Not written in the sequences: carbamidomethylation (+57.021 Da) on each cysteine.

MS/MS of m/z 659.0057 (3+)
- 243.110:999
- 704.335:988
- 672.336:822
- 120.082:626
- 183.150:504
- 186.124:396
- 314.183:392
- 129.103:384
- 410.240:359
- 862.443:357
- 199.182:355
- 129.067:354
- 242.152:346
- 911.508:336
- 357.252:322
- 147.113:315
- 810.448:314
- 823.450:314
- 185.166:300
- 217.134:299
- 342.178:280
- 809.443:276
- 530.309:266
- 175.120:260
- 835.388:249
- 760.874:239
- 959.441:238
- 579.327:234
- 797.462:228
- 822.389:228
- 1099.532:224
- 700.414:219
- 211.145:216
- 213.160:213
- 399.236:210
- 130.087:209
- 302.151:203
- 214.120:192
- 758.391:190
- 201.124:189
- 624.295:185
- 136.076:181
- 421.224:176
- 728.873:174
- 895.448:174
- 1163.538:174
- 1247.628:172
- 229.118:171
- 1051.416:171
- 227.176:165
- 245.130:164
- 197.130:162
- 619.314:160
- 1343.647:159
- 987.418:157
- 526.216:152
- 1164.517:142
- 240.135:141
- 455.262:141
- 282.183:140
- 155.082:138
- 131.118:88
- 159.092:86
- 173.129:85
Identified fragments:
147.113	y1
357.252	y3
822.389	y7
959.441	y8
1163.538	y10
704.335	y12^2
760.874	y13^2
129.067	b2
243.110	b3
342.178	b4
455.262	b5
129.103	y1-18
130.087	y1-17
758.391	y7-64
895.448	y8-64
1099.532	y10-64
672.336	y12-64^2
728.873	y13-64^2
314.183	a4
302.151	int(PFG)
120.082	imm. F
Plausible peptides:
* GANVLLPFGFHCTGM[Oxidation]PIK	99%
Mods: oxidation on M15
Precursor neutral mass: 1973.995 Da

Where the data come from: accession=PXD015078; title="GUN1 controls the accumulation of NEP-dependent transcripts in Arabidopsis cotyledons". The origin of the sample is Arabidopsis thaliana. The sample: strain: Col-0; genotype: wild type; material: seedlings (cotyledons); treatment: none (no lincomycin); time: 6 days after sowing; extract: soluble protein fraction. For digestion, trypsin was used. The mass spectrometer was Q Exactive.